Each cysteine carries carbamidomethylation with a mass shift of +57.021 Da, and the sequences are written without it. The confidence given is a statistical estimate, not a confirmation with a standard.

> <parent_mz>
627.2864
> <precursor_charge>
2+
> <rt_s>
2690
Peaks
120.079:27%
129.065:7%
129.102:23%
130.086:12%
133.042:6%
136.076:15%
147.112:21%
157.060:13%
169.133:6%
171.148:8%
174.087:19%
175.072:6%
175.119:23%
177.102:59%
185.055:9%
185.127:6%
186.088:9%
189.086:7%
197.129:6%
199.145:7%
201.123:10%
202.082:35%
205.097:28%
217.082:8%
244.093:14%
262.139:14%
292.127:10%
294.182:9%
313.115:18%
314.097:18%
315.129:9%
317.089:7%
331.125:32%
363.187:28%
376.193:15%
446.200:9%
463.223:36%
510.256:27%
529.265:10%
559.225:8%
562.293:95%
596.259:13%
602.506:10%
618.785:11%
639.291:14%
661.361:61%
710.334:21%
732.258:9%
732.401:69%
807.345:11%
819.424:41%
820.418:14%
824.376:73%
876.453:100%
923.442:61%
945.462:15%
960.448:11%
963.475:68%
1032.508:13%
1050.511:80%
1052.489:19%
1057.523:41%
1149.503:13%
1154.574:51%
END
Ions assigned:
  147.112 y1
  262.139 y2
  363.187 y3
  510.256 y4
  639.291 y5
  710.334 y6
  824.376 y7
  923.442 y8
  1052.489 y9
  202.082 b2
  331.125 b3
  129.102 y1-H2O
  130.086 y1-NH3
  807.345 y7-NH3
  185.055 b2-NH3
  313.115 b3-H2O
  314.097 b3-NH3
  174.087 a2
  315.129 int. NAE
  120.079 Imm-F
Assignment: NSEVNAEFTDK
P(correct): 0.99
Modified residues: none
Elemental formula: C52H80N14O22
Precursor error: +0.9 ppm
Matched intensity: 32%
Backbone bonds with an ion: 9 of 10
Observed mass: 1252.558 Da
Stretches of unproven order: N1-S2

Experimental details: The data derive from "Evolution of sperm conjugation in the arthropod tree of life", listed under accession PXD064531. Experimental condition: organism: Cuerna striata; material: spermatostyles (pooled from several males); extract: SDS-PAGE gel slice, in-gel tryptic digest; fraction: gel slice 3. For digestion, trypsin was used. The experiment used Orbitrap Fusion Lumos as its mass spectrometer.